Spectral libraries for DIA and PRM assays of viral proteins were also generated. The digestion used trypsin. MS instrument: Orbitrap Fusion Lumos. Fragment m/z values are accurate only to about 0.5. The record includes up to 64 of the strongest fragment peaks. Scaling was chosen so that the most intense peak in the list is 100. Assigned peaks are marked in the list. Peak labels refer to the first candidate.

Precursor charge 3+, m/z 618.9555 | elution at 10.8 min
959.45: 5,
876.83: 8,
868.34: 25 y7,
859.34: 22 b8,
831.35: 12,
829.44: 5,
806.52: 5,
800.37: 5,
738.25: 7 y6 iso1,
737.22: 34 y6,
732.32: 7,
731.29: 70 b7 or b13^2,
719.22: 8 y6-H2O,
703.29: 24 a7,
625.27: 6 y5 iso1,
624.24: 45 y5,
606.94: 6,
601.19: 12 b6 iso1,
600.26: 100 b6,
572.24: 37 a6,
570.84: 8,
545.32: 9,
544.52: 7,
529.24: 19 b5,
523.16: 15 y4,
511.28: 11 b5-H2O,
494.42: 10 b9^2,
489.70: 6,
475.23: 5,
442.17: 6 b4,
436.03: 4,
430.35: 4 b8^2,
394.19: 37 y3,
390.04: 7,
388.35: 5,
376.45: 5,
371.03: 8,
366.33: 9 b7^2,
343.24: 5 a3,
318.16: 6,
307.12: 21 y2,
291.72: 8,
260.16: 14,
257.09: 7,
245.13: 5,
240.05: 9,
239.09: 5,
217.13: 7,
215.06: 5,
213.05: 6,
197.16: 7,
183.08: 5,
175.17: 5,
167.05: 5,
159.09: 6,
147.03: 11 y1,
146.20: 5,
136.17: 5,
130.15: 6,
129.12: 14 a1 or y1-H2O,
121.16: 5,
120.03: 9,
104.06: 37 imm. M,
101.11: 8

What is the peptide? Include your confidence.
RDVASAMQQMLTESC(+57.02)K
Conf.: 99%
Close rivals: none close

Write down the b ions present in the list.
b4, b5, b6, b7, b8 and b9.

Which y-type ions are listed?
y1, y2, y3, y4, y5, y6 and y7.

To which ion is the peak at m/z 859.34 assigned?
m/z 859.34 is assigned as b8, that is, the first 8 residues (RDVASAMQ), charge 1+.